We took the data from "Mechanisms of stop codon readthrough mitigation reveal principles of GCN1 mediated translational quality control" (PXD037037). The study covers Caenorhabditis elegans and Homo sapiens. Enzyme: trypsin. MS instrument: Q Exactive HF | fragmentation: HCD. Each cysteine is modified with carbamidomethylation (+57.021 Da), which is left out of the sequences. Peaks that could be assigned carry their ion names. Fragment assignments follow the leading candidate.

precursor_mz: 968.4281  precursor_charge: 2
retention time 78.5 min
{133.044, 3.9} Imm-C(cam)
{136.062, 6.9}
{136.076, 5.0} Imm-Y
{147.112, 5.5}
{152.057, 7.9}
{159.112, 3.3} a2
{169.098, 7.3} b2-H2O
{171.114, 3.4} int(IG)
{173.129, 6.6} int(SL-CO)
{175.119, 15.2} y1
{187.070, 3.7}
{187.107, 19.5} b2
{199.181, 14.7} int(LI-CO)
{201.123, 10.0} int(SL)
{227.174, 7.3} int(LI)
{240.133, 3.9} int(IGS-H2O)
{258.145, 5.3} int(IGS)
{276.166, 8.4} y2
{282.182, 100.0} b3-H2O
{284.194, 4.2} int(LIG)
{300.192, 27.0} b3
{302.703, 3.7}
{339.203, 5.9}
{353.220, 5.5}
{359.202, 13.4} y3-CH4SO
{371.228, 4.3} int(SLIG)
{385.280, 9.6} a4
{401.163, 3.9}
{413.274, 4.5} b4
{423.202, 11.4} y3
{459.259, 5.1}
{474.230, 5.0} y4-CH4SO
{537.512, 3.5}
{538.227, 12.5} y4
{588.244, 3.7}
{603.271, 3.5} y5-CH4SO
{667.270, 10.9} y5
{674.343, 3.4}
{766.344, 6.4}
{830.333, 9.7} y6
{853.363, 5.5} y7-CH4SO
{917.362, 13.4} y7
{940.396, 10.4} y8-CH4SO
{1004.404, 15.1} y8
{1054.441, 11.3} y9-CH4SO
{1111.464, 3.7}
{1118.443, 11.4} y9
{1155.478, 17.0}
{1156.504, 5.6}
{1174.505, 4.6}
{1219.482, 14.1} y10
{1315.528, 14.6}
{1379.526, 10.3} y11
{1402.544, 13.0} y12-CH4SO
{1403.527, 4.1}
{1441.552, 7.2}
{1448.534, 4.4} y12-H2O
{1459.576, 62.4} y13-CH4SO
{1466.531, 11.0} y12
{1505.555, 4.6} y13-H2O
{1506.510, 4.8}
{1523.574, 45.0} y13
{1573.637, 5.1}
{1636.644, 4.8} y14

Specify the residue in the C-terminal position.
That is arginine (R).

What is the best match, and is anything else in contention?
  VSLIGSCTNSSYEDM[+15.9949]TR: 99%

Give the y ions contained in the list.
y1, y2, y3, y4, y5, y6, y7, y8, y9, y10, y11, y12, y13 and y14.

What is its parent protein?
Probable aconitate hydratase, mitochondrial (aco-2, P34455, Caenorhabditis elegans), residues 376 to 392.